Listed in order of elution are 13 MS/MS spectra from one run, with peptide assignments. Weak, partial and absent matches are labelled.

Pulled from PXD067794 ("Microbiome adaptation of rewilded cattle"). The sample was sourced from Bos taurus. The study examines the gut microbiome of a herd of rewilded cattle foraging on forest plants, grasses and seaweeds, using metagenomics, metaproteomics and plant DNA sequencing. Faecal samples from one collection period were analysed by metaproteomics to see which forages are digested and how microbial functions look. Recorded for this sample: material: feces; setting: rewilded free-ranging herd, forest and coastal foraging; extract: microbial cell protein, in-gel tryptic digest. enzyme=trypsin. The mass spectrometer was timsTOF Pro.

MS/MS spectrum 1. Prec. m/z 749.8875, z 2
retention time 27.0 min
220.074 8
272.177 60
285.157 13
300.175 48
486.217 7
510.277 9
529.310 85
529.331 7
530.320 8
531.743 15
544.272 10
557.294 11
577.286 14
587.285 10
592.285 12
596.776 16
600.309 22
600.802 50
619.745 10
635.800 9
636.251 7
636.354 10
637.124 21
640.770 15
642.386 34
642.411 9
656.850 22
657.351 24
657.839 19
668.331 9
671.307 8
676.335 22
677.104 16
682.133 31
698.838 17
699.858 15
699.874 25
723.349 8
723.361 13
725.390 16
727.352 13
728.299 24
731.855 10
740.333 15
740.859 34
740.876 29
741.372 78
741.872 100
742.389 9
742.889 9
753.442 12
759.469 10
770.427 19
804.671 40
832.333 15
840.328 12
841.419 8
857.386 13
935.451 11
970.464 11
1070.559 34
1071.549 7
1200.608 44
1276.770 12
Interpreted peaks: 529.310 = y4, 642.386 = y5, 1070.559 = y9, 600.309 = y10²⁺, 656.850 = y11²⁺, 300.175 = b2, 857.386 = b7, 970.464 = b8, 668.331 = b11-NH3²⁺, 272.177 = a2, 740.876 = precursor-H2O²⁺, 741.372 = precursor-NH3²⁺, 657.351 = y11²⁺ iso1, 741.872 = precursor-NH3²⁺ iso1
Putative peptide: WLQ[+0.9840]GNQELPREK
Chance of being right: 25%
Competing matches: WLQGNQ[+0.9840]ELPREK (confidence 10%)

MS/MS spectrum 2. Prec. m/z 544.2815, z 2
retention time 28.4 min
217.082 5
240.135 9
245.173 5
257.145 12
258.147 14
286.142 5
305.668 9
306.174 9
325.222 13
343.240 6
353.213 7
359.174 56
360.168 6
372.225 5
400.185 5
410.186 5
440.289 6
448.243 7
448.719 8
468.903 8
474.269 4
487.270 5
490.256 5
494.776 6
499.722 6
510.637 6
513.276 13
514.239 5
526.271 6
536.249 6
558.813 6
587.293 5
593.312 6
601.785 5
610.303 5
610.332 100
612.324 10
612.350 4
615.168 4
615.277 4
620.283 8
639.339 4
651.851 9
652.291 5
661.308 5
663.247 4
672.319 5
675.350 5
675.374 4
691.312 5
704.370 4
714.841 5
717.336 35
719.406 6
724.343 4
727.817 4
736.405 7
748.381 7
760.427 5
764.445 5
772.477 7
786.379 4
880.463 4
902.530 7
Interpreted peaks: 620.283 = y5, 717.336 = y6, 359.174 = y6²⁺, 258.147 = b3, 240.135 = b3-H2O, 353.213 = b4-H2O
Putative peptide: GLSLPP[+15.9949]AC[+57.0215]TR
Chance of being right: 35%

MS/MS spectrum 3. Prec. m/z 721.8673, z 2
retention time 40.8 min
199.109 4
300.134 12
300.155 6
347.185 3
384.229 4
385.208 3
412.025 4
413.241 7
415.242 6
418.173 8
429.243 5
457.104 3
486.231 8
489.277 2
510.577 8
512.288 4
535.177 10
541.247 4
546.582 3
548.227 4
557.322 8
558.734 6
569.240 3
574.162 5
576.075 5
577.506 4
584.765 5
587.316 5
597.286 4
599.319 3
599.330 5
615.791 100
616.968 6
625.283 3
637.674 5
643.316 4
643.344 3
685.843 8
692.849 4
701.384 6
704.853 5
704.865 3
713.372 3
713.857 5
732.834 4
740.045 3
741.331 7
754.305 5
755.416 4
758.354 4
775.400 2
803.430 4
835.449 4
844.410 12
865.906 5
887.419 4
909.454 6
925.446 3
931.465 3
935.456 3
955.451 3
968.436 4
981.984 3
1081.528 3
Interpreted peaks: no assignments
Putative peptide: unidentified

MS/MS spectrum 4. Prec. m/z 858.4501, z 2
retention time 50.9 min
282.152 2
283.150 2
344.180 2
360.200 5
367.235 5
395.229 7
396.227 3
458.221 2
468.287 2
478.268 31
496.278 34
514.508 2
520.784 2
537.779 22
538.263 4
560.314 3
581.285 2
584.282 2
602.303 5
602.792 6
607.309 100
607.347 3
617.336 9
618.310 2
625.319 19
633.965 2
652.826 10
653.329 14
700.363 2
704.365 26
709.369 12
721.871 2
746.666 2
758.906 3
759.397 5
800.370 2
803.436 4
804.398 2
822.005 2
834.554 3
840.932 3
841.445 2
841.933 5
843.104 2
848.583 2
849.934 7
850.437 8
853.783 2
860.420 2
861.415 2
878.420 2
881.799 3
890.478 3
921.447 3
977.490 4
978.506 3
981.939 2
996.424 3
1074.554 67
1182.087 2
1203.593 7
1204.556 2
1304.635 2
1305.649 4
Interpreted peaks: 360.200 = y3, 560.314 = y5, 617.336 = y6, 704.365 = y7, 803.436 = y8, 890.478 = y9, 977.490 = y10, 1074.554 = y11, 537.779 = y11²⁺, 1203.593 = y12, 602.303 = y12²⁺, 1304.635 = y13, 652.826 = y13²⁺, 709.369 = y14²⁺, 758.906 = y15²⁺, 700.363 = y14-H2O²⁺, 395.229 = b4-NH3, 496.278 = b5-NH3, 625.319 = b6-NH3, 849.934 = precursor-NH3²⁺, 344.180 = int(LTQ[+0.9840]), 458.221 = int(PSSVS), 653.329 = y13²⁺ iso1, 850.437 = precursor-NH3²⁺ iso1
Putative peptide: QAVLTQ[+0.9840]PSSVSGSLGQR
Chance of being right: 99%
Mods: deamidation on Q6; Calculated mass: 1714.8850 Da

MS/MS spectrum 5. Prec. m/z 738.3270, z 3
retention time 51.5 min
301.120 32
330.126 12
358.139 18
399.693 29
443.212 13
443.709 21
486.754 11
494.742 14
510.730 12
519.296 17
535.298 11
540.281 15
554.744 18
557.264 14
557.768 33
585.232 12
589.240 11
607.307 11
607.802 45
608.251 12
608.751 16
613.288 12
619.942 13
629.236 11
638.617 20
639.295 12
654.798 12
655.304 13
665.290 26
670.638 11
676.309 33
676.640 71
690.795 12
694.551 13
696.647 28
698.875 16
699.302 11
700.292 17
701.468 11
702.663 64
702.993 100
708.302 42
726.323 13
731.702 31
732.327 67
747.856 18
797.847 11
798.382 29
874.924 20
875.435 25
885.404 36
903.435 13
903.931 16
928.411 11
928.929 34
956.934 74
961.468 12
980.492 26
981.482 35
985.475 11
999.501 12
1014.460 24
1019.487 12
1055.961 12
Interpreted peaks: no assignments
Putative peptide: not identified

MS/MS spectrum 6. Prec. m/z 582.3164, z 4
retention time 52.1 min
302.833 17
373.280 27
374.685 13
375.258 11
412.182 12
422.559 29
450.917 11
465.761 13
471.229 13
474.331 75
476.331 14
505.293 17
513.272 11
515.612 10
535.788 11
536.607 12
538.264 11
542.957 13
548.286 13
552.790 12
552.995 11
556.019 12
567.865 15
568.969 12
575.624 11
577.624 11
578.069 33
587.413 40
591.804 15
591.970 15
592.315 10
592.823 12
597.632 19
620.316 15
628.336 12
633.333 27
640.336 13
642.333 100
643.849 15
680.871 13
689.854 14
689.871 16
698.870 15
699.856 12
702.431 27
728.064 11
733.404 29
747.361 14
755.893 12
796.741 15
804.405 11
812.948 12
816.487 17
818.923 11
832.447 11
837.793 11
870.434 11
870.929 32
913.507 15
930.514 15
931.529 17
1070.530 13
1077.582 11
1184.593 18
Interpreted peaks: 373.280 = y3, 474.331 = y4, 587.413 = y5, 702.431 = y6, 816.487 = y7, 930.514 = y8, 465.761 = y8²⁺, 591.804 = b10²⁺, 642.333 = b11²⁺, 698.870 = b12²⁺, 755.893 = b13²⁺, 870.434 = b15²⁺, 913.507 = y8-NH3, 633.333 = b11-H2O²⁺, 689.871 = b12-H2O²⁺, 804.405 = b14-NH3²⁺, 578.069 = precursor-NH3⁴⁺
Putative peptide: VFKNSKYN[+0.9840]SLTINNDITLLK
Chance of being right: 45%
Competing matches: VFKN[+0.9840]SKYNSLTINNDITLLK (confidence 40%)

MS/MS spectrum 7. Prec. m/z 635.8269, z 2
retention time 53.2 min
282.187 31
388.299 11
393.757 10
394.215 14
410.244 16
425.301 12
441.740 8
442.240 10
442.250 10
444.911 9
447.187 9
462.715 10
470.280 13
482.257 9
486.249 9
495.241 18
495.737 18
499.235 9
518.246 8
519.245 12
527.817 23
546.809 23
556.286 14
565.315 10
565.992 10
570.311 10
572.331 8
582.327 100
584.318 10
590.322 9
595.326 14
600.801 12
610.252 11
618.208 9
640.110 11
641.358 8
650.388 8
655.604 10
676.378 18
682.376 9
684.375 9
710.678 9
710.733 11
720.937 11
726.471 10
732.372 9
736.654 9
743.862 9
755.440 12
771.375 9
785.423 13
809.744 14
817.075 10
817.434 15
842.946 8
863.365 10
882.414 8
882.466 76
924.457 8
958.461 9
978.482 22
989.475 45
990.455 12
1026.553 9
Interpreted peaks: no assignments
Putative peptide: no peptide assigned

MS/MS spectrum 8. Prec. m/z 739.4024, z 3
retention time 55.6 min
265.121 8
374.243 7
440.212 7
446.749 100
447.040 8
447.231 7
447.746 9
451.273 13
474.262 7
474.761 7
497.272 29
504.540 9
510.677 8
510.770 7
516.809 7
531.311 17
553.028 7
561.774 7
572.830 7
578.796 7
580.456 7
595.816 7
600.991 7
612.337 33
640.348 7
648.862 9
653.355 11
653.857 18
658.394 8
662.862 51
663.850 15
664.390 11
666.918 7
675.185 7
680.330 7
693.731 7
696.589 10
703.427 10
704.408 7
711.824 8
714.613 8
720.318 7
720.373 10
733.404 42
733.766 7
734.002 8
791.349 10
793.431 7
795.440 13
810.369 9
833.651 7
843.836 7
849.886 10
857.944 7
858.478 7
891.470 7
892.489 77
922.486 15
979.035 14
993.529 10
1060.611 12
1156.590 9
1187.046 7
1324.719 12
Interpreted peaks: 451.273 = y3, 795.440 = y7, 892.489 = y8, 446.749 = y8²⁺, 993.529 = y9, 497.272 = y9²⁺, 1156.590 = y10, 578.796 = y10²⁺, 857.944 = y15²⁺, 374.243 = b3, 474.262 = b8²⁺, 1060.611 = b9, 612.337 = b10²⁺, 1324.719 = b11, 662.862 = b11²⁺, 653.857 = b11-H2O²⁺, 733.404 = precursor-H2O³⁺, 265.121 = int(YT), 474.761 = b8²⁺ iso1
Putative peptide: LFIQTDKTIYTPGSTVLYR
Chance of being right: 90%
Mods: none; Calculated mass: 2215.1889 Da

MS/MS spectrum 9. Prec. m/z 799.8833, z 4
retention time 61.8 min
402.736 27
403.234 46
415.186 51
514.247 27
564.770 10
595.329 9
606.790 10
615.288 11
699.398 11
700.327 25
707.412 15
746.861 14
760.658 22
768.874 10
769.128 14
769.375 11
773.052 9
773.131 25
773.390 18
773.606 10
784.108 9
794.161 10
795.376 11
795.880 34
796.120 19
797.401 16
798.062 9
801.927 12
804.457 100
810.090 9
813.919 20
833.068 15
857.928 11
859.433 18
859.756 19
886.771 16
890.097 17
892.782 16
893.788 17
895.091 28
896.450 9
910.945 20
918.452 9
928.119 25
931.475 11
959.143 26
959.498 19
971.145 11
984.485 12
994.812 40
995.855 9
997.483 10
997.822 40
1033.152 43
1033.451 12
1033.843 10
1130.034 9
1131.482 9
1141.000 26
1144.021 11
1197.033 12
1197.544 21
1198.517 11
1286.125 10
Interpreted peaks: 707.412 = y6, 804.457 = y7, 402.736 = y7²⁺, 910.945 = y16²⁺, 984.485 = y17²⁺, 833.068 = y22³⁺, 895.091 = y23³⁺, 928.119 = y24³⁺, 971.145 = y25³⁺, 994.812 = y26³⁺, 1033.152 = y27³⁺, 415.186 = b4, 514.247 = b5, 700.327 = b6, 564.770 = b10²⁺, 615.288 = b11²⁺, 760.658 = b20³⁺, 1197.033 = b21²⁺, 606.790 = b11-NH3²⁺, 1131.482 = b20-H2O²⁺, 795.376 = precursor-H2O⁴⁺, 1197.544 = b21²⁺ iso1
Putative peptide: VDAEVWKQGDTFSC[+57.0215]M[+15.9949]VGH[+15.9949]EALPLAFTQK
Chance of being right: 35%

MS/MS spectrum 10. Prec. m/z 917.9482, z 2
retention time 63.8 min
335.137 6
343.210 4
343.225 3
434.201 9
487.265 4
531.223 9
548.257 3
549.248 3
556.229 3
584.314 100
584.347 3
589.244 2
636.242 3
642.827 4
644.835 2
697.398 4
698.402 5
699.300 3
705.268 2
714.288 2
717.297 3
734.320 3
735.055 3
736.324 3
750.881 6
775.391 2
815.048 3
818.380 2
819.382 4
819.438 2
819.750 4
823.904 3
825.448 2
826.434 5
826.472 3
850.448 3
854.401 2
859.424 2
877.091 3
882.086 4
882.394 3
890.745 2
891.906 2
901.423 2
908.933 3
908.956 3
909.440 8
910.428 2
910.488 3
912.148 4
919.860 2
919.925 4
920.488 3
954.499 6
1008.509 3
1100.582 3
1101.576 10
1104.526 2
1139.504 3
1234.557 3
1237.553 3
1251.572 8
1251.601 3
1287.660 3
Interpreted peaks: 343.210 = y3, 487.265 = y5, 584.314 = y6, 697.398 = y7, 826.434 = y8, 954.499 = y9, 1101.576 = y10, 1287.660 = y11, 750.881 = y13²⁺, 335.137 = b3, 434.201 = b4, 548.257 = b5, 734.320 = b6, 1251.572 = b10, 823.904 = y14-NH3²⁺, 531.223 = b5-NH3, 717.297 = b6-NH3, 1234.557 = b10-NH3, 908.933 = precursor-H2O²⁺, 909.440 = precursor-NH3²⁺
Putative peptide: GNYVNWFQQ[+0.9840]IPGSAPR
Chance of being right: 60%
Competing matches: GNYVNWFQ[+0.9840]QIPGSAPR (confidence 35%)

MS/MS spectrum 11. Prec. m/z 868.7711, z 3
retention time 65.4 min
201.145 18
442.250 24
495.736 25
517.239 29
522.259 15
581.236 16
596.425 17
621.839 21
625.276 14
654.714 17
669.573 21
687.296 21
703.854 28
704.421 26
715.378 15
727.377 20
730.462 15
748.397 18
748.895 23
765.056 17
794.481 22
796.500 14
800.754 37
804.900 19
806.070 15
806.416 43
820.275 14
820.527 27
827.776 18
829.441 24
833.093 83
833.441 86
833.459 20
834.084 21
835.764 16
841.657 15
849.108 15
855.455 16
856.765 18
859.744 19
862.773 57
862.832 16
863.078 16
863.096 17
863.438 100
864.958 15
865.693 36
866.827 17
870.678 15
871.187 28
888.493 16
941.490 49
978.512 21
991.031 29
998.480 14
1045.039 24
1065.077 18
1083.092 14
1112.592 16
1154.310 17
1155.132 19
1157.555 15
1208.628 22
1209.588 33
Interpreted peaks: no assignments
Putative peptide: no reliable match

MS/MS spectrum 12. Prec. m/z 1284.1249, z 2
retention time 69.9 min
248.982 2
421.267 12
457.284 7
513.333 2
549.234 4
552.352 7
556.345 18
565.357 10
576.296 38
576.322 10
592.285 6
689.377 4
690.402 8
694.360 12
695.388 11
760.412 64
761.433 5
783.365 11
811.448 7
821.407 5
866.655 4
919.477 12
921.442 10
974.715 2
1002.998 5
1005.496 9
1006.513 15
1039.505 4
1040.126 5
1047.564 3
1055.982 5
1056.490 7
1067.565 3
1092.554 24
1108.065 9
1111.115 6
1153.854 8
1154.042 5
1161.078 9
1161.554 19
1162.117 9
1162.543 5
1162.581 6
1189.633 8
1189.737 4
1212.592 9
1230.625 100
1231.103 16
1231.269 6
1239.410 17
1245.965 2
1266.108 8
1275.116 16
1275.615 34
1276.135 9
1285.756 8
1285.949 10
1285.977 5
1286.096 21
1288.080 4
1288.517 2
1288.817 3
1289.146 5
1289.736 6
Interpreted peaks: no assignments
Putative peptide: no peptide assigned

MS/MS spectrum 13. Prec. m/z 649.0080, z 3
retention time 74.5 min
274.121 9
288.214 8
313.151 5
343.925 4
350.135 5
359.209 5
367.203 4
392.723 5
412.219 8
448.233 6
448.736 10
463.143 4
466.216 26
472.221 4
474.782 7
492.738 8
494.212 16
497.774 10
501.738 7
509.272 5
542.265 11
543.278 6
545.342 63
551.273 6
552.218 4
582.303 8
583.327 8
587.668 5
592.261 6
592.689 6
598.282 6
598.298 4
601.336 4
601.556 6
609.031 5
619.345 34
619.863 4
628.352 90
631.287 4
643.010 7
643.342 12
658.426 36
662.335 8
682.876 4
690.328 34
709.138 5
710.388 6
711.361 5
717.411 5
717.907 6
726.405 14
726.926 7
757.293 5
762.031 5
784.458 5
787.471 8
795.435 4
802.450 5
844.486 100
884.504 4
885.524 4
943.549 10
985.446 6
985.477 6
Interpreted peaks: no assignments
Putative peptide: unknown